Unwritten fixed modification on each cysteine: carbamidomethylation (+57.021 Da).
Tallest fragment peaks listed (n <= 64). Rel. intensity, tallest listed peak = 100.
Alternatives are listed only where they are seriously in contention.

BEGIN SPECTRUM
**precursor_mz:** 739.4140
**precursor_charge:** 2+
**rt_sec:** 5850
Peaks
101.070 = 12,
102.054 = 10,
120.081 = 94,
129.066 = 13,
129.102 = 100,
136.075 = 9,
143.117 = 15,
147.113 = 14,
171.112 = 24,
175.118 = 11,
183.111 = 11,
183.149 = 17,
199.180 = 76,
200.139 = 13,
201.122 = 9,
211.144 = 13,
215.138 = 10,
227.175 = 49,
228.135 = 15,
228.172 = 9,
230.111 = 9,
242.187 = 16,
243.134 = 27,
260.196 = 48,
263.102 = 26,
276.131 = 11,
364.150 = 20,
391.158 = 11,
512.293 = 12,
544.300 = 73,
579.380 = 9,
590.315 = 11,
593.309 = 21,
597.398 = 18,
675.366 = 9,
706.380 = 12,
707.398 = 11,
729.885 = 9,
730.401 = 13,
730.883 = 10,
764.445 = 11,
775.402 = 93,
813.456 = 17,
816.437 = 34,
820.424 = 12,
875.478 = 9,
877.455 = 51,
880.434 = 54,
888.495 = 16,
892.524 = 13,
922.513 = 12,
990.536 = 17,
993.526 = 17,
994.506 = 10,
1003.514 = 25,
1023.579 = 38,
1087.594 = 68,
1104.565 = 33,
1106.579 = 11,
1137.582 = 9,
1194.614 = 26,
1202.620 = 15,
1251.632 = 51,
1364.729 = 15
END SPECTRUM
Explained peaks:
y2: 260.196
y10: 1194.614
b2: 171.112
y2-H2O: 242.187
y12: 1364.729
a2: 143.117
y7: 892.524
precursor-H2O++: 730.401
immonium Q: 101.070
y6: 764.445
precursor-NH3++: 730.883
immonium E: 102.054
y9: 1137.582
y7-NH3: 875.478
immonium Y: 136.075
Sequences that fit:
1. IGLGNMQYELVKI, 90%
PTMs: none
Theoretical neutral mass: 1476.8010 Da
Explained intensity: 15%
Backbone bonds with an ion: 7 of 12
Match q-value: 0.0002
Neutral mass: 1476.813 Da
Further peaks fit a co-eluting peptide: GAFDPLGNLTLM[+15.9949]GR (2+), giving b2 129.066, y1 175.118, b3 276.131, b4 391.158, y5 593.309, y8 877.455, y9 990.536, y10 1087.594, y11 1202.620

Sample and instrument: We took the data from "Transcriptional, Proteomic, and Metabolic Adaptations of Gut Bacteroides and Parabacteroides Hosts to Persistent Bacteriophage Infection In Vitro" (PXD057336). Enzyme used for proteolysis: trypsin. The peptide ions were fragmented by HCD; the mass spectrometer was Orbitrap Exploris 480.